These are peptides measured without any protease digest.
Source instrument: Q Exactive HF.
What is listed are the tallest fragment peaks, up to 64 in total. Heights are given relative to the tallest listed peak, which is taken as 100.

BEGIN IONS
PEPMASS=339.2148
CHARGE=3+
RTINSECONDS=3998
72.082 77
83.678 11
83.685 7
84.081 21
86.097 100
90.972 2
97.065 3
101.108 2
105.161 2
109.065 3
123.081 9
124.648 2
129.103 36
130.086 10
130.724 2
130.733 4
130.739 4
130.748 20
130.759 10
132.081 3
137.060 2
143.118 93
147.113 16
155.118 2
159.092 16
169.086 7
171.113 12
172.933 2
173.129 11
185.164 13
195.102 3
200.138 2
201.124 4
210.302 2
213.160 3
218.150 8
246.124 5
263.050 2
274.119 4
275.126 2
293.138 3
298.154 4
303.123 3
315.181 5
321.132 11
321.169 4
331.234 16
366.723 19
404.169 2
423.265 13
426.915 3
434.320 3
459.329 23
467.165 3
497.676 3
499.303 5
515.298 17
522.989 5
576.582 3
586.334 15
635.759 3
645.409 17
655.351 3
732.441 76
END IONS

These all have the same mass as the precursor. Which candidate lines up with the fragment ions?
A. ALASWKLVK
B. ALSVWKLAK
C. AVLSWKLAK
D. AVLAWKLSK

AVLSWKLAK (C). Ion types: b and y; matched: 1 for A, 5 for B, 9 for C and 5 for D.

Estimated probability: 99%
Assigned peaks: imm(V) 72.082; imm(K-NH3) 84.081; imm(L/I) 86.097; imm(K) 101.108; y1-H2O 129.103; y1-NH3 130.086; a2 143.118; y1 147.113; imm(W) 159.092; b2 171.113; int(VL-CO) 185.164; y2-H2O 200.138; y2-NH3 201.124; int(VL) 213.160; y2 218.150; int(SW-CO) 246.124; int(SW) 274.119; int(WK) 315.181; y3 331.234; y6 2+ 366.723; y7 2+ 423.265; y4 459.329; int(WKLA) 499.303; int(LSWK) 515.298; y5 645.409; y6 732.441